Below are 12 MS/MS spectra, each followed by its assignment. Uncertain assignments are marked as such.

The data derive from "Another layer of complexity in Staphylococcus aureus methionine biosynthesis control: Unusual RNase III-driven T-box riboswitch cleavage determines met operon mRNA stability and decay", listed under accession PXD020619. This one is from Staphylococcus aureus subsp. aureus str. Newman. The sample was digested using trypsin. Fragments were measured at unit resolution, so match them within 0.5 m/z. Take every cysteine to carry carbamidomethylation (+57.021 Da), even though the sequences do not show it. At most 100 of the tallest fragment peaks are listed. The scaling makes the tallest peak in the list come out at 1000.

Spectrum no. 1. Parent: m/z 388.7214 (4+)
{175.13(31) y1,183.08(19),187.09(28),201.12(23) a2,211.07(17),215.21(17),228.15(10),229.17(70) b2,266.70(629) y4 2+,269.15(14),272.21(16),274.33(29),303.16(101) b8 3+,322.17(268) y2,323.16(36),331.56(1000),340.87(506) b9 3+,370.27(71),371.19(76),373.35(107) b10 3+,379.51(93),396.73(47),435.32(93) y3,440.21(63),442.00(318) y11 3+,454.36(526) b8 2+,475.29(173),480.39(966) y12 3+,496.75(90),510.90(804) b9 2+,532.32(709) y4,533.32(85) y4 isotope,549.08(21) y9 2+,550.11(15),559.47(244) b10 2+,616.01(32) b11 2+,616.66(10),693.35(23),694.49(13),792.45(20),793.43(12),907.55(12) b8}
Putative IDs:
1. IDVKGEHQLPLFR (confident)
Elemental formula: C71H114N20O19 | Mass error: -0.3 ppm

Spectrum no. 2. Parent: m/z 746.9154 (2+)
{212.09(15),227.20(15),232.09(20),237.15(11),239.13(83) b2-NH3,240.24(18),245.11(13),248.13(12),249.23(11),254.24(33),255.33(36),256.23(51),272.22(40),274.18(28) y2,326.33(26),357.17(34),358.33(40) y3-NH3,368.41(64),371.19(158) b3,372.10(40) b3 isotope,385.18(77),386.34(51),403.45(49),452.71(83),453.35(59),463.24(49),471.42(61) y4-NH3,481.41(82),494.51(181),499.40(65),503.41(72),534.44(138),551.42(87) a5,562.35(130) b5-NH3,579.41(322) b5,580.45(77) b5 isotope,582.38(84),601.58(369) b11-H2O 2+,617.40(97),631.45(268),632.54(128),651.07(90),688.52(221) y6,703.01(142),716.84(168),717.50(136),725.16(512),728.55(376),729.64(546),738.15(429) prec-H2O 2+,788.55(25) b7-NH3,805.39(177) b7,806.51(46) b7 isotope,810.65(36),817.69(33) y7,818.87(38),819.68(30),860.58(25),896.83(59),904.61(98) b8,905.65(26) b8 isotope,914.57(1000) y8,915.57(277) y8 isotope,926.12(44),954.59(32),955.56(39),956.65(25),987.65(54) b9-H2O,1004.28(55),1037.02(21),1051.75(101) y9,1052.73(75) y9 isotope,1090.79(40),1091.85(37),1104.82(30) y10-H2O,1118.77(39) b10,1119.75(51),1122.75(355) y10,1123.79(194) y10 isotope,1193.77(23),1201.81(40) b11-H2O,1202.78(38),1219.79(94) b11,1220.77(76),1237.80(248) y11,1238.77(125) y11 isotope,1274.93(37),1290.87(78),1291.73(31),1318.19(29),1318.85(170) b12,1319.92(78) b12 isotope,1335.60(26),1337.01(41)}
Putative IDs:
1. VRDAHPEVTLTVR (confident)
Elemental formula: C64H109N21O20 | Mass error: +0.3 ppm

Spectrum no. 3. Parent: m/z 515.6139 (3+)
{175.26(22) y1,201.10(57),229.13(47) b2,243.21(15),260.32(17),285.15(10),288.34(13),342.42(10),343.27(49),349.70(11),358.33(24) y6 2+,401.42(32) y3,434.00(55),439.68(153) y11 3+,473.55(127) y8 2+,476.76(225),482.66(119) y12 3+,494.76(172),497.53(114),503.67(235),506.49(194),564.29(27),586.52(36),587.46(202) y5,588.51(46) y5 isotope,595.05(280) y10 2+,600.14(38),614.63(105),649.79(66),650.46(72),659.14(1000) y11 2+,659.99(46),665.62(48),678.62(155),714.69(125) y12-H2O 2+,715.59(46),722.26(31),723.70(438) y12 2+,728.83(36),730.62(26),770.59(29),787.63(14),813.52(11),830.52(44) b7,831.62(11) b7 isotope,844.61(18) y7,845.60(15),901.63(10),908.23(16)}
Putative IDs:
1. VEKNETEKDALIR (confident)
Elemental formula: C65H113N19O24 | Mass error: -0.5 ppm

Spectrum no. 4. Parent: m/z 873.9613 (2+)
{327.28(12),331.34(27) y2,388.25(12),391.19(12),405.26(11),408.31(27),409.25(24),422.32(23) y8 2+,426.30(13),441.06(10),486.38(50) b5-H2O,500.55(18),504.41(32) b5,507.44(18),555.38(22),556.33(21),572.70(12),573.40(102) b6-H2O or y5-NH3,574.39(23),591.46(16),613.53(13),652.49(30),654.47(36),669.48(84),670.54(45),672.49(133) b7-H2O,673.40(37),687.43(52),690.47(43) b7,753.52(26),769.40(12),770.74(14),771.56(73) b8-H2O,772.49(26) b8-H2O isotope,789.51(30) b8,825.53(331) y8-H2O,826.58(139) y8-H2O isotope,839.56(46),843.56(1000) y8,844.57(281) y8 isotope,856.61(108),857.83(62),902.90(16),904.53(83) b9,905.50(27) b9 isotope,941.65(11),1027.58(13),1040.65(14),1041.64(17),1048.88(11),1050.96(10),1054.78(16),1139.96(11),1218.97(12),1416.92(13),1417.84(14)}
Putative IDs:
1. GTVFVSVVDPGVGSDRR (probable)
Elemental formula: C75H123N23O25 | Mass error: +1.1 ppm

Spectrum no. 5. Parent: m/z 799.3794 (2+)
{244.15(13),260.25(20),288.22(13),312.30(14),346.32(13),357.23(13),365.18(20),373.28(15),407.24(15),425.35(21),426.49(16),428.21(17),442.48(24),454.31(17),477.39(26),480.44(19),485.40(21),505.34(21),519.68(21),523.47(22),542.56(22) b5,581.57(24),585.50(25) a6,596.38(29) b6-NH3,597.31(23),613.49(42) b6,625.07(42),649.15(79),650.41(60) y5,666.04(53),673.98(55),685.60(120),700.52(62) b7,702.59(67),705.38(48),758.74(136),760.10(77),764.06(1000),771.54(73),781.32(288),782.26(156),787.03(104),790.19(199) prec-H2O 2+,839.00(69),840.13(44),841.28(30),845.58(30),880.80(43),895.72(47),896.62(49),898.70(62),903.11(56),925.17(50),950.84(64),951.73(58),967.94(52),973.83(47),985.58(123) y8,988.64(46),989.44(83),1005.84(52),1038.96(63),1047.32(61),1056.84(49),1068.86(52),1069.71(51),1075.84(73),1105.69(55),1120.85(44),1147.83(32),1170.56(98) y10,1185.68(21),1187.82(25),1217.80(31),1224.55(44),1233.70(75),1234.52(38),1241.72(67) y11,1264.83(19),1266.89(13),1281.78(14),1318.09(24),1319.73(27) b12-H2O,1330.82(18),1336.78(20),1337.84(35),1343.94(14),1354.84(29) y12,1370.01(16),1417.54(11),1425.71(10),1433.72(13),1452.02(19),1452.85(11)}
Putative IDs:
1. DQIANASFTEM[Oxidation]LNK (confident)
Elemental formula: C67H108N18O25S | Mass error: -0.7 ppm

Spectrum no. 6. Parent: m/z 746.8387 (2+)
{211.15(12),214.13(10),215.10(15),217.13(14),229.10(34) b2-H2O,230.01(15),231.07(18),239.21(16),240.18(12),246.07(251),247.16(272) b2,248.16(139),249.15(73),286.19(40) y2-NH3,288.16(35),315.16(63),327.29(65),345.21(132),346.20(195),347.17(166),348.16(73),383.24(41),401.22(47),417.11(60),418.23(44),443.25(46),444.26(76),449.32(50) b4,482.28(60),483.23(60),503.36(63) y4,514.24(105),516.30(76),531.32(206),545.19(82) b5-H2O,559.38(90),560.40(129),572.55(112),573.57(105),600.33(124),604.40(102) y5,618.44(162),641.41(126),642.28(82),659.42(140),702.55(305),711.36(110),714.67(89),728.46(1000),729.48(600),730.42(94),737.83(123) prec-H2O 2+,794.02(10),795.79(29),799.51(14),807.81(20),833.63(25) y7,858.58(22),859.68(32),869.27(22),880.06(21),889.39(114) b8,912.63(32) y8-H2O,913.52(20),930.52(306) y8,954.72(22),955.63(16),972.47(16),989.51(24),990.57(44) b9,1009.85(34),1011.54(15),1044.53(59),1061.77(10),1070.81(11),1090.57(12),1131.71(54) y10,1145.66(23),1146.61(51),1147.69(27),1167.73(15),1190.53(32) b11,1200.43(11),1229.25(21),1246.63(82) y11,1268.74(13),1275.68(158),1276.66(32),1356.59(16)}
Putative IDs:
1. M[Oxidation]VDSNPTQTAEQR (confident)
Elemental formula: C58H97N19O25S | Mass error: +0.3 ppm

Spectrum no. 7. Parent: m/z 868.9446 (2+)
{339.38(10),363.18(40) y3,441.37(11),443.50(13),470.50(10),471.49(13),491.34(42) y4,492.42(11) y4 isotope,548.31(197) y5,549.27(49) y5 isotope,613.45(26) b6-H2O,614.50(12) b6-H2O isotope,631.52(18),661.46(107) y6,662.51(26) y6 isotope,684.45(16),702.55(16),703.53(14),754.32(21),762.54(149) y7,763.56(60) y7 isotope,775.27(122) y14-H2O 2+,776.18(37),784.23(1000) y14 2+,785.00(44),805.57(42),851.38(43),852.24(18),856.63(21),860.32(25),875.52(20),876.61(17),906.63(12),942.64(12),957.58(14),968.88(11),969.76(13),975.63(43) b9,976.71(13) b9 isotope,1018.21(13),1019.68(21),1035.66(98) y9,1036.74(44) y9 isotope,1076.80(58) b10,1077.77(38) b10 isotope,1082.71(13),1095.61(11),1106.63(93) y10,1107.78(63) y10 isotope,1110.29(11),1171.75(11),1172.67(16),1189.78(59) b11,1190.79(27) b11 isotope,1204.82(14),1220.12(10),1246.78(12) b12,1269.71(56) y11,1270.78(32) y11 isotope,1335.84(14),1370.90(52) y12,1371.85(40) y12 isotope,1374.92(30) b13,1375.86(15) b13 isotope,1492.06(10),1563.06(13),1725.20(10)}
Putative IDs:
1. GIPVTYACLTLGQMGR (confident)
Elemental formula: C75H125N21O22S2 | Mass error: -0.2 ppm

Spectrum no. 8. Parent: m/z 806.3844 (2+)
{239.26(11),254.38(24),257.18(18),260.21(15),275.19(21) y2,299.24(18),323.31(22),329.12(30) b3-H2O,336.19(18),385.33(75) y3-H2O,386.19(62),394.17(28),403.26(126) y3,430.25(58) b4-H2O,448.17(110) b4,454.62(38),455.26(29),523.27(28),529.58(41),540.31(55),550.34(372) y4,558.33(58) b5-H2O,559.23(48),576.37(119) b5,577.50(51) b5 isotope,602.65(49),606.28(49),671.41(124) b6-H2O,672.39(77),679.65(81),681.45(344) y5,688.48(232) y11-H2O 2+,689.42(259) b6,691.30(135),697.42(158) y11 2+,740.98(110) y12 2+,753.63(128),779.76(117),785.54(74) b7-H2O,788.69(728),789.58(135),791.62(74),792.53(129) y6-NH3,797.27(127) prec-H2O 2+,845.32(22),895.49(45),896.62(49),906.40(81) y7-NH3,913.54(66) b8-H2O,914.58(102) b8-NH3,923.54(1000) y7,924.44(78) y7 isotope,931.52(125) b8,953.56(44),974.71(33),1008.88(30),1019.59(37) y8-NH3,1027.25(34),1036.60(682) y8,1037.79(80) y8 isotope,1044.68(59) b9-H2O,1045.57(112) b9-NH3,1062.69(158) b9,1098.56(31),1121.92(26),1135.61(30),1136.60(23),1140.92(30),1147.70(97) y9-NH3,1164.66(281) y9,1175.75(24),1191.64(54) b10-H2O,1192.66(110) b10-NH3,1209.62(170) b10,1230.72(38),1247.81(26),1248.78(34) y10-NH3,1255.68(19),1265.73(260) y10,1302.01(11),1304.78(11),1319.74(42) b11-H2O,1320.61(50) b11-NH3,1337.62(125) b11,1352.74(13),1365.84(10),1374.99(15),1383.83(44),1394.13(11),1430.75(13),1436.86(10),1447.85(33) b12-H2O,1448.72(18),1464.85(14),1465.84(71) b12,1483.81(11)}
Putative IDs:
1. MSQTQINQMFQQK (confident)
Elemental formula: C67H110N20O22S2 | Mass error: -0.2 ppm

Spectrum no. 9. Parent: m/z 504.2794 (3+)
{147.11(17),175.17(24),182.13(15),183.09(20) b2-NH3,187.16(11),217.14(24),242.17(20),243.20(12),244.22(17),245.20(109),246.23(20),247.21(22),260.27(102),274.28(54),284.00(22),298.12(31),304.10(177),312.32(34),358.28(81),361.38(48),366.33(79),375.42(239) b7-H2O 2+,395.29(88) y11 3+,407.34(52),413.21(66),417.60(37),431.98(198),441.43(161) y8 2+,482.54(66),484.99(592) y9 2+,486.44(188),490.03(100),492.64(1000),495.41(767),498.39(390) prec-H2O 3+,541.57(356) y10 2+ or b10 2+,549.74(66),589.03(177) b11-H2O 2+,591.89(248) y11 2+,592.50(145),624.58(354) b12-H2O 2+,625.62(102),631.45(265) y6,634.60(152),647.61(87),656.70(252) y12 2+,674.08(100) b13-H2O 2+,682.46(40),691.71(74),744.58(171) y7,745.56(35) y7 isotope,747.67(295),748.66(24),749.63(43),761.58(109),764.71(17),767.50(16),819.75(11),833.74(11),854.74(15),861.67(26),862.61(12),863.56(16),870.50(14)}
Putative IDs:
1. QAETLSHLSNLAVK (confident)
Elemental formula: C65H111N19O22 | Mass error: +0.8 ppm

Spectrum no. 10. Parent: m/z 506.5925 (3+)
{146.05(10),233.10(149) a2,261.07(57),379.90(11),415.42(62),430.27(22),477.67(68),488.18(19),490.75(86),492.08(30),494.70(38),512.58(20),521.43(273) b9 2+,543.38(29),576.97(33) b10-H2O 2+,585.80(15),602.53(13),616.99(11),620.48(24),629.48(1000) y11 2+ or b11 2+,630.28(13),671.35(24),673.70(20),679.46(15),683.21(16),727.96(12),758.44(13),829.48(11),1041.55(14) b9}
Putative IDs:
1. MENQQILALESNK (possible)

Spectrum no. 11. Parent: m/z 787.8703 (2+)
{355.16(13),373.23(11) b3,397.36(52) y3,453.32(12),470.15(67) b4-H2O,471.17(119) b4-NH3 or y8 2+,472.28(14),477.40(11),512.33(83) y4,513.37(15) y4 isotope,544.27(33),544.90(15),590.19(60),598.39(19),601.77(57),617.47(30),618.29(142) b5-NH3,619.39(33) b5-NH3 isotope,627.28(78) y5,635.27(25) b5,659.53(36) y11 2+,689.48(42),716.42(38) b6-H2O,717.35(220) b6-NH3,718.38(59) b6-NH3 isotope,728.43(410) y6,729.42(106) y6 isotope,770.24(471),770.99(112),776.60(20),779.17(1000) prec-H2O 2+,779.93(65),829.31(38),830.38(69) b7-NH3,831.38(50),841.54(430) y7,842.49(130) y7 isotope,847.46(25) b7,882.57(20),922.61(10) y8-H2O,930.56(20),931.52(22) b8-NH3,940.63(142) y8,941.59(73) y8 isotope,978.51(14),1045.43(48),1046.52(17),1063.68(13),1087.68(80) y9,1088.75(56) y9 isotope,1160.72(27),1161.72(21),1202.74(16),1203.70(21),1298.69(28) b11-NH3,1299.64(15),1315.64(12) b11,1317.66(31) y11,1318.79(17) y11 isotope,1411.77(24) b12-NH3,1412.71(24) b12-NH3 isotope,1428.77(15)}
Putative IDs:
1. QEDDFVITDDHIK (confident)
Elemental formula: C68H103N17O26 | Mass error: +0.0 ppm

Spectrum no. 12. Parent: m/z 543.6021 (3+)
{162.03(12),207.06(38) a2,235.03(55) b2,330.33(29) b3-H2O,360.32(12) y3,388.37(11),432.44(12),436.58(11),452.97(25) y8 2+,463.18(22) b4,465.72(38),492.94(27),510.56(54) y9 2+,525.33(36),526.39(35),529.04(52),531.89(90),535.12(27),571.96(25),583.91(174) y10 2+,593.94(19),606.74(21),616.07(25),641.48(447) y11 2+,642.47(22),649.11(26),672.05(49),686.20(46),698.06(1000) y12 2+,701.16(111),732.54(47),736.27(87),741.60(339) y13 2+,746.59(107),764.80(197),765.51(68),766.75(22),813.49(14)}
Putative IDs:
1. FSIDFDESQSIGKR (confident)
Elemental formula: C71H109N19O25 | Mass error: +0.2 ppm